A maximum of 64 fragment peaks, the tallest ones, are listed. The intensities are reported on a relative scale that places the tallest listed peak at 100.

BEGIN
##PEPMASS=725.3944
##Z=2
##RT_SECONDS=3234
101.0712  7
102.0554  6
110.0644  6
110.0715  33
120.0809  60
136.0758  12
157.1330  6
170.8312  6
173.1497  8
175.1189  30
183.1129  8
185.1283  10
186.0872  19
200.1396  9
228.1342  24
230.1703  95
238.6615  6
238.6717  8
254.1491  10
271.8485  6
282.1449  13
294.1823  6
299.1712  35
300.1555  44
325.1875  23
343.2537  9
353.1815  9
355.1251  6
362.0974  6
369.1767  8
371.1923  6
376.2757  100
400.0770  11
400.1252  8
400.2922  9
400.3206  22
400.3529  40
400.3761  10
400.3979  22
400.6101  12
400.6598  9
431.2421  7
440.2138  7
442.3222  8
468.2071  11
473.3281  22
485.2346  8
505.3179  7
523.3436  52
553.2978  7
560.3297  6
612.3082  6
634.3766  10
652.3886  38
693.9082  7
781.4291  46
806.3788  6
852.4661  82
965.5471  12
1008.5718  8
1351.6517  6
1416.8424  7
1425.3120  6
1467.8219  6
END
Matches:
1. ADIANLAEEFK[TMT6plex] - very strong, 99%
Explained intensity: 60% | Bond coverage: 8 of 10 | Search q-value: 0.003 | Protein match: Aconitate hydratase, mitochondrial (Aco2, Q9ER34) | Neutral mass: 1448.774 Da
Peak assignments: Imm-E = 102.0554 | Imm-F = 120.0809 | int IA-CO = 157.1330 | int IA = 185.1283 | int AN = 186.0872 | int NL-CO = 200.1396 | int NL = 228.1342 | cleaved tag = 230.1703 | b(3)-H2O = 282.1449 | int IAN = 299.1712 | b(3) = 300.1555 | b(4)-H2O = 353.1815 | b(4) = 371.1923 | y(1) = 376.2757 | b(5)-NH3 = 468.2071 | b(5) = 485.2346 | y(2) = 523.3436 | y(3)-H2O = 634.3766 | y(3) = 652.3886 | y(4) = 781.4291 | y(5) = 852.4661 | y(6) = 965.5471

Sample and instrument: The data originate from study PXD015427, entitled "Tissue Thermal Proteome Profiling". The sample was taken from Rattus norvegicus. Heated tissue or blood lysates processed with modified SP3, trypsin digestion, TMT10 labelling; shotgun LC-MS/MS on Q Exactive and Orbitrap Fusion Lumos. Peptides were generated by digestion with trypsin. Fragmentation | HCD.